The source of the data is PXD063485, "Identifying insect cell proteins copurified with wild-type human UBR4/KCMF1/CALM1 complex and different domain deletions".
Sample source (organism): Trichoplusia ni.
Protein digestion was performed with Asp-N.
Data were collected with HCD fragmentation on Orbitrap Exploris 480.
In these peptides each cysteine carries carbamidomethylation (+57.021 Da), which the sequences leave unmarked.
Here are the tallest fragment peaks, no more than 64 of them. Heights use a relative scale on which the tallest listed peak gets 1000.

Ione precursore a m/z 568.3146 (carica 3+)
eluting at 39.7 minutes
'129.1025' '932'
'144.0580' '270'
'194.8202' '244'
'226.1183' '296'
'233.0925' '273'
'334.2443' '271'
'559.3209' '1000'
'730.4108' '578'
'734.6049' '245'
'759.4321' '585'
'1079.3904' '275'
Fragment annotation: [(559.32, "y5"), (759.43, "y7"), (730.41, "y13^2"), (226.12, "b2-H2O")]
Assignment: DKLDTDKKSLPSRLS
Conf.: 60%
Precursor neutral mass: 1701.922 Da